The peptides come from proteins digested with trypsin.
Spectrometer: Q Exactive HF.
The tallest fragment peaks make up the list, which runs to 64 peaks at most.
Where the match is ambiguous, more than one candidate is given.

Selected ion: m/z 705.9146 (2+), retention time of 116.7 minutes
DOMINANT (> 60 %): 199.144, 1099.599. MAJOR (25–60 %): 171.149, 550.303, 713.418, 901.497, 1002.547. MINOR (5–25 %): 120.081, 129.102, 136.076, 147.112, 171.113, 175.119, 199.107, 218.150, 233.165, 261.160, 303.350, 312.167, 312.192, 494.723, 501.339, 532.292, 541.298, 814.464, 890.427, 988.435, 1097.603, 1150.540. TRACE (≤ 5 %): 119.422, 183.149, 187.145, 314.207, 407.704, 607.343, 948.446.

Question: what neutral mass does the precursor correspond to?
A neutral mass of 1409.815 Da follows from (m/z − 1.00728) × 2.

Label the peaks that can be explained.
y1 +K 147.112, y2 +A 218.150, y5 +GLL 501.339, y7 +PD 713.418, y8 +T 814.464, y9 +S 901.497, y10 +T 1002.547, y11 +P 1099.599, y11++ 550.303, b2 +VV 199.144, y1-H2O 129.102, y3-NH3 314.207, y11-H2O++ 541.298, a2 171.149, internal GL 171.113, internal PT 199.107, internal IPT 312.192

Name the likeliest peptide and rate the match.
VVIPTSTPDGLLAK
Confidence: confident
Not ruled out: n/a

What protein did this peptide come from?
Dinitrogenase iron-molybdenum cofactor (NAMH_0415, B9L879, Nautilia profundicola), residues 3 to 16.

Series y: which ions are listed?
y1, y2, y5, y7, y8, y9, y10 and y11.

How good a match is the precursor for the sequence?
The computed m/z is 705.9138; the error is therefore +1.2 ppm.